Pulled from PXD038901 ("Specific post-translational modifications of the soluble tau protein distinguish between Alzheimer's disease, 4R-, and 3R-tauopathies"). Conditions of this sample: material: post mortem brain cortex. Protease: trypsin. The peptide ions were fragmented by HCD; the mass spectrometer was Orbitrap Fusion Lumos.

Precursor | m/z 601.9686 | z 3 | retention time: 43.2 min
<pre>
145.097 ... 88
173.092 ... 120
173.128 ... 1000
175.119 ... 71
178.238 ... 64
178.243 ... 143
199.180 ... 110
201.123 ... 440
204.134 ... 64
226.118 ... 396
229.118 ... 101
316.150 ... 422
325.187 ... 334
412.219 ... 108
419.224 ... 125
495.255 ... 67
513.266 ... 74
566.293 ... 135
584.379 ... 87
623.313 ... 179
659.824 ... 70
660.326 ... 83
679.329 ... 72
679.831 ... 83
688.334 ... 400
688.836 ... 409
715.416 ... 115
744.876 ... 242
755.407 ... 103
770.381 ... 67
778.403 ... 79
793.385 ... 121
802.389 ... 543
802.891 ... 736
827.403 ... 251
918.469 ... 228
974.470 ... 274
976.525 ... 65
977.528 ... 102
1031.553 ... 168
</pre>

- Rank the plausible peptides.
  1. SLDLGTDKFGFGFGGTGK | 0.99

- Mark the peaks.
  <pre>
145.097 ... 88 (none)
173.092 ... 120 (y4-NH3^2)
173.128 ... 1000 (a2)
175.119 ... 71 (none)
178.238 ... 64 (none)
178.243 ... 143 (none)
199.180 ... 110 (none)
201.123 ... 440 (b2)
204.134 ... 64 (y2)
226.118 ... 396 (none)
229.118 ... 101 (internal LD)
316.150 ... 422 (b3)
325.187 ... 334 (none)
412.219 ... 108 (none)
419.224 ... 125 (y5)
495.255 ... 67 (none)
513.266 ... 74 (none)
566.293 ... 135 (y6)
584.379 ... 87 (none)
623.313 ... 179 (y7)
659.824 ... 70 (y13^2)
660.326 ... 83 (y13^2 M+1)
679.329 ... 72 (y14-H2O^2)
679.831 ... 83 (y14-H2O^2 M+1)
688.334 ... 400 (y14^2)
688.836 ... 409 (y14^2 M+1)
715.416 ... 115 (none)
744.876 ... 242 (y15^2)
755.407 ... 103 (none)
770.381 ... 67 (y8)
778.403 ... 79 (none)
793.385 ... 121 (y16-H2O^2)
802.389 ... 543 (y16^2)
802.891 ... 736 (y16^2 M+1)
827.403 ... 251 (y9)
918.469 ... 228 (none)
974.470 ... 274 (y10)
976.525 ... 65 (none)
977.528 ... 102 (none)
1031.553 ... 168 (none)
</pre>

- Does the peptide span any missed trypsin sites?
  The missed-cleavage count is 1, with no cut after K8.

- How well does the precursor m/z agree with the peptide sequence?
  Theory gives m/z 601.9686; the error is then 0.0 ppm.

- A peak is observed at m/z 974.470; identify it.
  m/z 974.470 is y10: the last 10 residues (FGFGFGGTGK), charge 1+.

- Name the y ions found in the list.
  y2, y5, y6, y7, y8, y9, y10, y13, y14, y15 and y16.